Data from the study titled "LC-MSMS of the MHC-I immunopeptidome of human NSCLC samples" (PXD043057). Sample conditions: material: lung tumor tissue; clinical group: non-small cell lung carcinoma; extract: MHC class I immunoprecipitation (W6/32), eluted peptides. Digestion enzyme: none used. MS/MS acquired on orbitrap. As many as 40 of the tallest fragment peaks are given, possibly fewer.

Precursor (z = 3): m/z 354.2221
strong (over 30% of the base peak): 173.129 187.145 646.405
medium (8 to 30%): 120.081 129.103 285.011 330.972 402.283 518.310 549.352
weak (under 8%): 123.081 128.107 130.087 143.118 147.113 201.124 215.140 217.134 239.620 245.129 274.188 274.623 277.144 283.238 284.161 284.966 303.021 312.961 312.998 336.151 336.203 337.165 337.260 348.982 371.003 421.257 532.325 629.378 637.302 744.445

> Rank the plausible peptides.
#1 TLSIPFVRK (confidence 0.99)

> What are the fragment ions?
imm F 120.081, y1-H2O 129.103, y1-NH3 130.087, y1 147.113, internal-LS-CO 173.129, a2 187.145, internal-LS 201.124, b2 215.140, internal-PF-CO 217.134, internal-PF 245.129, b3-H2O 284.161, y3 402.283, y4-NH3 532.325, y4 549.352, y5-NH3 629.378, y5 646.405